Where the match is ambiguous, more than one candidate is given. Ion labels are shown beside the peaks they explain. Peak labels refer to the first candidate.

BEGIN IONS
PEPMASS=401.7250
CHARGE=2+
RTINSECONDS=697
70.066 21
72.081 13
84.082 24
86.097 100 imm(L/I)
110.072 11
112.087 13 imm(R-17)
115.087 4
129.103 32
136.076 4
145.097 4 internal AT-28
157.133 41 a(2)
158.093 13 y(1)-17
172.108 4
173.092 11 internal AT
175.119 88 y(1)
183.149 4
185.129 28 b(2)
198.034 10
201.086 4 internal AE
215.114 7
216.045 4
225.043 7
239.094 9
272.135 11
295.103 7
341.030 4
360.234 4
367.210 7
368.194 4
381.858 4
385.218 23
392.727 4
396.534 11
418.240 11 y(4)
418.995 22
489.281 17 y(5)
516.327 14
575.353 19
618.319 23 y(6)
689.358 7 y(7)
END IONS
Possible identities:
1. LAEATAAR [90%]
2. IAEARDK [10%]
Another sequence also explains some of the peaks.
Calculated mass: 801.4345 Da
Mass error: +1.2 ppm
Share of listed intensity explained: 56%
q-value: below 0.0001
Protein's organism: Frankia alni
Order not shown by the fragments: T5-A7

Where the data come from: The sample derives from Frankia alni ACN14a. Experimental condition: strain: ACN14a. Cleaved with trypsin. Spectra from Q Exactive.